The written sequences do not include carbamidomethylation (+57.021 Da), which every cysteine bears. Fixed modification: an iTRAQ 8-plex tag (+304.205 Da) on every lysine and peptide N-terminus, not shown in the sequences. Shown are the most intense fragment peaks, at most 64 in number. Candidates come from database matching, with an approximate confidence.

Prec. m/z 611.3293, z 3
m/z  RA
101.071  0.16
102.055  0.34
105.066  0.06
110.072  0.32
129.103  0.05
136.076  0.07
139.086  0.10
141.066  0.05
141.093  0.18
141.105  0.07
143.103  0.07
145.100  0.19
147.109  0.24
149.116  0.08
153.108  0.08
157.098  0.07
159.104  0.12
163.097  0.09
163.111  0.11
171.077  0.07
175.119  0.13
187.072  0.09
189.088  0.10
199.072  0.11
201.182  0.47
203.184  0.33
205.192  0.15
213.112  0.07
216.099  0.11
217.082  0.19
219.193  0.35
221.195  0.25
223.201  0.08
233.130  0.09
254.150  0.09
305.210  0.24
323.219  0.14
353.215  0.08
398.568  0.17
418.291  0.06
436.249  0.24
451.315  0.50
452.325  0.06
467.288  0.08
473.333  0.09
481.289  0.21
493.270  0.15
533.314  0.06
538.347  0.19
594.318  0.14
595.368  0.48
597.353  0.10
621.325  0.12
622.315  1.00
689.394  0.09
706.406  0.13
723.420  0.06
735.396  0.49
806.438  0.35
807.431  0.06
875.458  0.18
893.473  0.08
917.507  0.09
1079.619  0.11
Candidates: {"MGELASESQGSK": 0.99}
Precursor mass error: +2.9 ppm; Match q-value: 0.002
Explained peaks:
622.315 b3
451.315 y1
735.396 b4
595.368 y3
806.438 b5
102.055 Imm-E
305.210 tag ion
436.249 b1
538.347 y2
875.458 b6-H2O
101.071 Imm-Q
493.270 b2
594.318 a3
706.406 y4-NH3
893.473 b6
353.215 y4-H2O++
723.420 y4

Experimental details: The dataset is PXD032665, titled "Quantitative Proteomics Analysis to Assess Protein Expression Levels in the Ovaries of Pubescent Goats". The sample analysed here came from Capra hircus. The digesting enzyme was trypsin. Instrument used: Q Exactive HF.